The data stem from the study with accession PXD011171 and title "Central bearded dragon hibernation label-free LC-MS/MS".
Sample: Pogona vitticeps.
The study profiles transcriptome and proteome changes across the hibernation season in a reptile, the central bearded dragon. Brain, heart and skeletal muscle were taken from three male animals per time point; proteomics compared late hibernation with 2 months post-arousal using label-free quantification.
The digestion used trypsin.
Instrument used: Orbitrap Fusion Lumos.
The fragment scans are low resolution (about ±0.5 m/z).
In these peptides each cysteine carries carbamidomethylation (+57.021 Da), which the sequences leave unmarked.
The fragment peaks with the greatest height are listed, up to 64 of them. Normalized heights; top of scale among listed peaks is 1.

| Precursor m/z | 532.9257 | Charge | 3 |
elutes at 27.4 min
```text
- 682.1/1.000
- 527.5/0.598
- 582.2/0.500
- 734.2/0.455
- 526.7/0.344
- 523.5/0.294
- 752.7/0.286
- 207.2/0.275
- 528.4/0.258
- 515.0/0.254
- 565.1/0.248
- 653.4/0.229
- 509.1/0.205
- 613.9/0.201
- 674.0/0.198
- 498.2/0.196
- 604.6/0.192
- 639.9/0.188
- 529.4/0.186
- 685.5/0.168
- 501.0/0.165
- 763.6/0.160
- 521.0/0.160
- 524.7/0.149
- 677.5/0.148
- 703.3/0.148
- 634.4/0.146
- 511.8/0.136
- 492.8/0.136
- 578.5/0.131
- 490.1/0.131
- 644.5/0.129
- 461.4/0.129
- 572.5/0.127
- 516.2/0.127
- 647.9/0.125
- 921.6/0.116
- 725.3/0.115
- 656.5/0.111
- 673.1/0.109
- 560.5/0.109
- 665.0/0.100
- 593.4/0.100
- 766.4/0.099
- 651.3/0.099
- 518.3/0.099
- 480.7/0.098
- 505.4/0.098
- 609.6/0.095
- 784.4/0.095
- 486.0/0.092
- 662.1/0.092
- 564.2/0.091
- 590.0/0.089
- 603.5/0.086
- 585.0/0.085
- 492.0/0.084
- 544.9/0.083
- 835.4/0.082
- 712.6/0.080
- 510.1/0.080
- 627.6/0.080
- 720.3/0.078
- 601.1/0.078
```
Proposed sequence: AYGQQQHQQPQQR - confident, 99%
Mass error: -0.0 ppm | Share of listed intensity explained: 18% | Bonds covered: 7 of 12 | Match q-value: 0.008 | Protein: Heterogeneous nuclear ribonucleoprotein U-like protein 2 isoform X1 (HNRNPUL2, A0ABM5F445) | Protein positions: 708-720 | Residues the ladder does not order: Q9-Q11, Q12-R13
Marked peaks: 461.4 is y7²⁺, 647.9 is b11²⁺, 653.4 is y10²⁺, 656.5 is y5, 682.1 is y11²⁺, 763.6 is y12²⁺, 784.4 is y6, 921.6 is y7